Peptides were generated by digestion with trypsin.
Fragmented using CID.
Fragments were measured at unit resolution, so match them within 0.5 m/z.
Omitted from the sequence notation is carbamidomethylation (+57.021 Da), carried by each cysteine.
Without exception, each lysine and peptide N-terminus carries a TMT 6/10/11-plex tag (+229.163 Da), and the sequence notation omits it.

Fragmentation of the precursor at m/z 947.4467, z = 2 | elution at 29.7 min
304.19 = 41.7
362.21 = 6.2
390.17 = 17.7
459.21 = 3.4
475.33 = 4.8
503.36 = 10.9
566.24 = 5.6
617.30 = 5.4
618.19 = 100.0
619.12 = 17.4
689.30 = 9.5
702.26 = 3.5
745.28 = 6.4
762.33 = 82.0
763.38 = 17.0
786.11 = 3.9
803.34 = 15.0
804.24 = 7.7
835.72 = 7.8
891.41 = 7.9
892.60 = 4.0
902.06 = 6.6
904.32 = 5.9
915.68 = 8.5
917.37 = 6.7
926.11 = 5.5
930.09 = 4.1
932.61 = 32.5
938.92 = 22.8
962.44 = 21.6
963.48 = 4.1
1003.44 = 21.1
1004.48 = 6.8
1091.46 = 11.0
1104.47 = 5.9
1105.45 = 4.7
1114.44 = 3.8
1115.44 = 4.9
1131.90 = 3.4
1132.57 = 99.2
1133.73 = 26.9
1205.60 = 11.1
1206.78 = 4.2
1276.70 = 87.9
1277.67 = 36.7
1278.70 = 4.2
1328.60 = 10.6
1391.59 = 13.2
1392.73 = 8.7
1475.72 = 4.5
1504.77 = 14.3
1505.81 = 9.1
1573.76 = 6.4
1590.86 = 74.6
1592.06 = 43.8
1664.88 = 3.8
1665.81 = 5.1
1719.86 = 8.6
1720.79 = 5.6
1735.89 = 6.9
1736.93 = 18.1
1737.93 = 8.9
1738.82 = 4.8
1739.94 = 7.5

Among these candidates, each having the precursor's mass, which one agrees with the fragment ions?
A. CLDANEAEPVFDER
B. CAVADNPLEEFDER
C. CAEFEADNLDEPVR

Which one? A, CLDANEAEPVFDER. Match counts for b and y ions: 22 for A, 8 for B and 3 for C.

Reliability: 99%
Fragment assignments:
y2 304.19
a1 362.21
b1 390.17
a2 475.33
b2 503.36
y4 566.24
b3 618.19
b3 iso1 619.12
b4 689.30
y6-NH3 745.28
y6 762.33
y6 iso1 763.38
b5 803.34
b5 iso1 804.24
y7 891.41
y7 iso1 892.60
a6 904.32
b6 932.61
y8 962.44
y8 iso1 963.48
b7 1003.44
b7 iso1 1004.48
y9 1091.46
a8 1104.47
b8-H2O 1114.44
b8-NH3 1115.44
b8 1132.57
b8 iso1 1133.73
y10 1205.60
y10 iso1 1206.78
y11 1276.70
y11 iso1 1277.67
b10 1328.60
y12 1391.59
y12 iso1 1392.73
b11 1475.72
y13 1504.77
y13 iso1 1505.81
b12-NH3 1573.76
b12 1590.86
b12 iso1 1592.06
b13 1719.86
b13 iso1 1720.79